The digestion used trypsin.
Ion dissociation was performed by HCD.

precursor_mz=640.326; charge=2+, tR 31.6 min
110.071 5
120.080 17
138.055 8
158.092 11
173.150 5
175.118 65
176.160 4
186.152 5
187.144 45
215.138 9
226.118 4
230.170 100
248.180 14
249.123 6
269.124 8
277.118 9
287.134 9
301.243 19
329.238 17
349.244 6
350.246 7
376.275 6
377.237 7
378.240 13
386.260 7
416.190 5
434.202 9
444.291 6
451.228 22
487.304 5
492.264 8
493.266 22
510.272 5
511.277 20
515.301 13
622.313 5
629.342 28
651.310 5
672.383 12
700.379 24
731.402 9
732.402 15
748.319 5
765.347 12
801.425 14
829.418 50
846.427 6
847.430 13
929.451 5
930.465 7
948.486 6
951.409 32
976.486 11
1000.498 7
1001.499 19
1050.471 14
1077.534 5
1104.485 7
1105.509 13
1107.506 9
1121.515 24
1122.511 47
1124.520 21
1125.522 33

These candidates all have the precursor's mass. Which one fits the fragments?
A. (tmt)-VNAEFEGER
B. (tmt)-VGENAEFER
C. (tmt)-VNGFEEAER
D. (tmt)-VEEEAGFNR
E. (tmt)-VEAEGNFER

B; (tmt)-VGENAEFER. b and y ions that find a matching peak: 4 for A, 12 for B, 4 for C, 3 for D and 6 for E.

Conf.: near certain, 99%
Explained peaks: intact tag (230.170), y1 (175.118), b6 (829.418), y8 (951.409), b4 (629.342), b5 (700.379), y3 (451.228), a1 (301.243), imm F (120.080), b1 (329.238), a6 (801.425), b3 (515.301), y6 (765.347), a5 (672.383), b7 (976.486), y1-NH3 (158.092), y2-NH3 (287.134), y3-NH3 (434.202), b2 (386.260), a3 (487.304), y5 (651.310), y6-NH3 (748.319)